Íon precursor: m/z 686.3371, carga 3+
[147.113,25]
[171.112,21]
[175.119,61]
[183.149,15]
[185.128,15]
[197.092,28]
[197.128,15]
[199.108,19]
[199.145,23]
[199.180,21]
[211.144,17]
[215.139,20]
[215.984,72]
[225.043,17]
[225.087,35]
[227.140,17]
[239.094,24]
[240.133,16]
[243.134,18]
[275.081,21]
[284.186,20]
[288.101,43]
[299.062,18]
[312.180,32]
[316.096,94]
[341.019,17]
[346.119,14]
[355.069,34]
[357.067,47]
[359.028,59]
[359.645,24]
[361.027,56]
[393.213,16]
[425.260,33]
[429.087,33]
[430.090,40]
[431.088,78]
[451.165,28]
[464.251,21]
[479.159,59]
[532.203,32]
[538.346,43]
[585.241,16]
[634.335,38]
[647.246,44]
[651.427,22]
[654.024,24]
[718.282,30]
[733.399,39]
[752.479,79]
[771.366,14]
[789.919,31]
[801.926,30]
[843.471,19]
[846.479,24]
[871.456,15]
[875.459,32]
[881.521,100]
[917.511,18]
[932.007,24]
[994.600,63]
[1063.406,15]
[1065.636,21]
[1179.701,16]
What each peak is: 175.119 -> y1; 312.180 -> y2; 425.260 -> y3; 538.346 -> y4; 651.427 -> y5; 752.479 -> y6; 881.521 -> y7; 994.600 -> y8; 1065.636 -> y9; 1179.701 -> y10; 789.919 -> y14²⁺; 871.456 -> y15²⁺; 316.096 -> b2; 479.159 -> b3; 647.246 -> b5; 718.282 -> b6; 1063.406 -> b9; 288.101 -> a2; 451.165 -> a3; 185.128 -> int AL; 197.128 -> int TL-H2O; 215.139 -> int TL; 240.133 -> int PAA; 243.134 -> int LE; 275.081 -> int C(+57.02)N; 346.119 -> int AC(+57.02)N; 585.241 -> int PAAC(+57.02)NA
Proposed peptides:
1. (+26.02)-C(+57.02)EYPAAC(+57.02)NALETLLIHR (0.90)
Precursor error: +1.2 ppm; Backbone bonds with an ion: 14 of 16; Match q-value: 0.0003; Residues whose order the peaks leave open: C1-E2, P4-A5

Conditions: The sample originates from Mus musculus. Experimental condition: strain: C57BL/6; material: jejunum enterocytes. Proteolytic enzyme: trypsin. Peptides were fragmented with HCD.